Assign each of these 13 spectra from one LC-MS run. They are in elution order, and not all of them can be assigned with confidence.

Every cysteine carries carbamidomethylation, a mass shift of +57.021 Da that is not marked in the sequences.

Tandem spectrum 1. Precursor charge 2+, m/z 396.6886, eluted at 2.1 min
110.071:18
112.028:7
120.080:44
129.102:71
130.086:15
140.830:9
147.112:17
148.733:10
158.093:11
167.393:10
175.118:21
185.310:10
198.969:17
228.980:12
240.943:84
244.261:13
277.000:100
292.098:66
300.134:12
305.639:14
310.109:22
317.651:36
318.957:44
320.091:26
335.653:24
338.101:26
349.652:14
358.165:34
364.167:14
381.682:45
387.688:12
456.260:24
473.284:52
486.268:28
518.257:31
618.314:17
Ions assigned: no ion series assigned
Proposed peptide: not identified

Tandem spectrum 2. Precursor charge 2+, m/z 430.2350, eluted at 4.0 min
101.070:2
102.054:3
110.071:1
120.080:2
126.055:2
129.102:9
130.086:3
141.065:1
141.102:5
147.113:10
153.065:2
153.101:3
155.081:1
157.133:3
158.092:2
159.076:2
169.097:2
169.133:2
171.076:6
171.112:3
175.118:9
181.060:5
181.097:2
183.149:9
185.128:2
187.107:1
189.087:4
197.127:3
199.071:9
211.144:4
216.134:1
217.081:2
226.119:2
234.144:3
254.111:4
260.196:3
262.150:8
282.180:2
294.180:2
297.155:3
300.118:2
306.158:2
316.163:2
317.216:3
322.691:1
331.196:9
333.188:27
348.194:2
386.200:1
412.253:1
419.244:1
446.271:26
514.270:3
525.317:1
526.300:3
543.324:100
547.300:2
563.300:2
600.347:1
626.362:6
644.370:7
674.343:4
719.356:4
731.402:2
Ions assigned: no ion series assigned
Proposed peptide: no confident match

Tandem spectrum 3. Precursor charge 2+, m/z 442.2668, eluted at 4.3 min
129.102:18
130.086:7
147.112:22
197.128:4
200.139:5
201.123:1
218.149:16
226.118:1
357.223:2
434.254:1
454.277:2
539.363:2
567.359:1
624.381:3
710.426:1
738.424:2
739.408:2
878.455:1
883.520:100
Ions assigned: no ion series assigned
Proposed peptide: unassigned

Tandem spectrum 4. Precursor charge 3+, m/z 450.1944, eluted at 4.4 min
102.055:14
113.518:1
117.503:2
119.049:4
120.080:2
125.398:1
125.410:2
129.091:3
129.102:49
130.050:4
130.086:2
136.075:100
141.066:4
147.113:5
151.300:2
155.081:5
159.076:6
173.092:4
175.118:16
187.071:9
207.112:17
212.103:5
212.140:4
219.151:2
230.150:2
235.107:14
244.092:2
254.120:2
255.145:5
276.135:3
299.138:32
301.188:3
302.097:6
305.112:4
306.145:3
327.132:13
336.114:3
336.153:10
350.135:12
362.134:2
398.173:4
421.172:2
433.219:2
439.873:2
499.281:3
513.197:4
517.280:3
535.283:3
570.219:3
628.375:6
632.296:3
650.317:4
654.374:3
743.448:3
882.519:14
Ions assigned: no ion series assigned
Proposed peptide: unassigned

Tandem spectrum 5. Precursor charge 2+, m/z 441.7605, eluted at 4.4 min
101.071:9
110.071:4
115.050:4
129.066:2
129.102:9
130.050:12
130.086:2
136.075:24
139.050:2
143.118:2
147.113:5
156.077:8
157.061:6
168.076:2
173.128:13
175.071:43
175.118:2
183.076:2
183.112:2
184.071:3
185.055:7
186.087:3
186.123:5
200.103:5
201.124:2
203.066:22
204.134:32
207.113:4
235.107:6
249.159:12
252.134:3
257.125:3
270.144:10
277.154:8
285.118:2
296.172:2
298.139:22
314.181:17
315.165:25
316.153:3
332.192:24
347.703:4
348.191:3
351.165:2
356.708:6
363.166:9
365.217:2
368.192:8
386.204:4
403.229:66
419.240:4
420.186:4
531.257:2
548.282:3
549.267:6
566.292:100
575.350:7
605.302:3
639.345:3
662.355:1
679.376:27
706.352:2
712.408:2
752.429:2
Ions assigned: no ion series assigned
Proposed peptide: no peptide assigned

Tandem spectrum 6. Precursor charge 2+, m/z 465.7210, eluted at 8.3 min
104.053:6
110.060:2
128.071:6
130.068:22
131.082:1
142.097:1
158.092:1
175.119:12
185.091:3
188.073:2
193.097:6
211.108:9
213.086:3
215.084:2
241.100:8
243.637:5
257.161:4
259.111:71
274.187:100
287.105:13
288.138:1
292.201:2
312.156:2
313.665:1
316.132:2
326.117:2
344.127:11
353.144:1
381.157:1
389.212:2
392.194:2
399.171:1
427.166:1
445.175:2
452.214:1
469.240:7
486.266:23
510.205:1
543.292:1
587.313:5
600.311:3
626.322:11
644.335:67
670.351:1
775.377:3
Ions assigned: no ion series assigned
Proposed peptide: not identified

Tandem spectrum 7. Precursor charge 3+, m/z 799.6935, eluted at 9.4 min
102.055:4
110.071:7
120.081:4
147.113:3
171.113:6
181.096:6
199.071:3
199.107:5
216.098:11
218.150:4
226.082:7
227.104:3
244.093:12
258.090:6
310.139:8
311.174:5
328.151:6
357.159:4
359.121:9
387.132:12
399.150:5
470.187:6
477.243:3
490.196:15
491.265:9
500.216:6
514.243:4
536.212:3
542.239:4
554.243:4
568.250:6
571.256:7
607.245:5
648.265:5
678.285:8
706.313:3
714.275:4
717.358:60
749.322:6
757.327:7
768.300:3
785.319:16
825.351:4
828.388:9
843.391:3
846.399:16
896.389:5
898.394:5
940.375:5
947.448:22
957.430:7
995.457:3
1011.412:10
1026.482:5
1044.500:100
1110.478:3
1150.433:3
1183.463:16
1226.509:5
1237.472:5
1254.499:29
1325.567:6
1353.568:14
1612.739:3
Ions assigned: no ion series assigned
Proposed peptide: no reliable match

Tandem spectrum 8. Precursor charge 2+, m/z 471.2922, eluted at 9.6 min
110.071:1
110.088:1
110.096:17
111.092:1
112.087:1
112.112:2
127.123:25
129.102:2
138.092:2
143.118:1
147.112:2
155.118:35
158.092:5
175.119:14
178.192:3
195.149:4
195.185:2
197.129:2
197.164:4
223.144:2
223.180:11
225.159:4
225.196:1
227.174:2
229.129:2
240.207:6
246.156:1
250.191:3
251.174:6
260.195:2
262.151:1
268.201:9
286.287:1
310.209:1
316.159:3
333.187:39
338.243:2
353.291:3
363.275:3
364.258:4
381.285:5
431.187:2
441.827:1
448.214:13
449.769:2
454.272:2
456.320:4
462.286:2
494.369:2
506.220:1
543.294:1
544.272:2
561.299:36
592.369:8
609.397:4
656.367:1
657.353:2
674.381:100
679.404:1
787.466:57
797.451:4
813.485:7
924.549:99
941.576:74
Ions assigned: no ion series assigned
Proposed peptide: unknown

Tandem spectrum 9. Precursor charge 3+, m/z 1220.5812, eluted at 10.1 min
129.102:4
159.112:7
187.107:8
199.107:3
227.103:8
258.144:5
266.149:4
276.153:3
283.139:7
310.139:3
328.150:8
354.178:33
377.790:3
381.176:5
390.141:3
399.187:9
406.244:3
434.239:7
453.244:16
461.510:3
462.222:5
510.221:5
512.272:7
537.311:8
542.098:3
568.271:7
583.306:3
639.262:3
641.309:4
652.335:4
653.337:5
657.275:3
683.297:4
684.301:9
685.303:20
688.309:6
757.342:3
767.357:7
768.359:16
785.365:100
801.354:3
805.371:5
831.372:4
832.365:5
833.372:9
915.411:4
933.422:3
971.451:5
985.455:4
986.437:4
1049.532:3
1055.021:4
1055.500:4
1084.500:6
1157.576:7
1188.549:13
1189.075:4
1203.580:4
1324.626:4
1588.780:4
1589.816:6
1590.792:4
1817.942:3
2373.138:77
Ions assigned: no ion series assigned
Proposed peptide: no confident match

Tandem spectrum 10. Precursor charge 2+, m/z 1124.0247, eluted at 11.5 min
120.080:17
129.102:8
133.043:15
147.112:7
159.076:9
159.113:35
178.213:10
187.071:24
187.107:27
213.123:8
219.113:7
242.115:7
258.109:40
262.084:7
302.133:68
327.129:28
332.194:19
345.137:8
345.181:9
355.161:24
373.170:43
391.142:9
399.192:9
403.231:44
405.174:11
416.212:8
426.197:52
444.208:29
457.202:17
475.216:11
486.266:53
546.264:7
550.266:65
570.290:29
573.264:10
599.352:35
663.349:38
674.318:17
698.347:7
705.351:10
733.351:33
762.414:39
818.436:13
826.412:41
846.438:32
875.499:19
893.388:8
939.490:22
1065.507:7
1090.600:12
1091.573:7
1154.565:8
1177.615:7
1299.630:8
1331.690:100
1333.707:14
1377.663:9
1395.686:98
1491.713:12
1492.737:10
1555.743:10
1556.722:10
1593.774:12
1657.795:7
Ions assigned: no ion series assigned
Proposed peptide: unknown

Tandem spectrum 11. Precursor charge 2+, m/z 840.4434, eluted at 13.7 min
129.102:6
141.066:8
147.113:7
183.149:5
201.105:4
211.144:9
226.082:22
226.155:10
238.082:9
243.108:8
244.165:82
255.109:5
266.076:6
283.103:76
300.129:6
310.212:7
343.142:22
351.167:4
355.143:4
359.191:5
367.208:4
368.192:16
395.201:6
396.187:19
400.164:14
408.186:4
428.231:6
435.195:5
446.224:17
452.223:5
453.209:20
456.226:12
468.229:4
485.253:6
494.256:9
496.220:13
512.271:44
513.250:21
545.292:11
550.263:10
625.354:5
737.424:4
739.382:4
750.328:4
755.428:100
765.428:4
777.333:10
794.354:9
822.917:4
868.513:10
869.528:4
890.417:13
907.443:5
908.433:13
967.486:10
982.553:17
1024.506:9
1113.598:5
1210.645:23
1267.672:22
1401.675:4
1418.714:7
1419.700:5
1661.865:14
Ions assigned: no ion series assigned
Proposed peptide: no peptide assigned

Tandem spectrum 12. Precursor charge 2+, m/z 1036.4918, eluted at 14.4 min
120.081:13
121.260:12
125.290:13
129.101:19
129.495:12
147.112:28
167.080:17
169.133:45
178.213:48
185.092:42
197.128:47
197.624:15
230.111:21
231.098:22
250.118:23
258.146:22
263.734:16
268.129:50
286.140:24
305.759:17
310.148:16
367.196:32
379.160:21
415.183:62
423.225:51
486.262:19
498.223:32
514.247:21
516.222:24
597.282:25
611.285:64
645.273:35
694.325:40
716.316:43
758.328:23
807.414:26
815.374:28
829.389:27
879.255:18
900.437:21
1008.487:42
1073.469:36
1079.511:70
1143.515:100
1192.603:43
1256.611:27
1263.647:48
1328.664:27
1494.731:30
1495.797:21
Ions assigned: no ion series assigned
Proposed peptide: no peptide assigned

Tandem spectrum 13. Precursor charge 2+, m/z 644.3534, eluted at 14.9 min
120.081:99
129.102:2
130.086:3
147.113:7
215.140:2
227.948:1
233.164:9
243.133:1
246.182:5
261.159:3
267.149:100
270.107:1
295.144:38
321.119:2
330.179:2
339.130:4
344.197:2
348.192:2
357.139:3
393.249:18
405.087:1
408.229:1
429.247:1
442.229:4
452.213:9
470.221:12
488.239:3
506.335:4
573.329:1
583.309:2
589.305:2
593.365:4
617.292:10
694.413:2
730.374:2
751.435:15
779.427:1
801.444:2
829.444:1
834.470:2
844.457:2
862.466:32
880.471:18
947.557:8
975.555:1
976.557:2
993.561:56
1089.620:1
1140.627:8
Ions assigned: no ion series assigned
Proposed peptide: not identified

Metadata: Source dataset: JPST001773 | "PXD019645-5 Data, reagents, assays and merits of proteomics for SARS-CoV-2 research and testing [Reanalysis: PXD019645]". The protein sample was treated with trypsin for digestion. Measured on Orbitrap Fusion Lumos.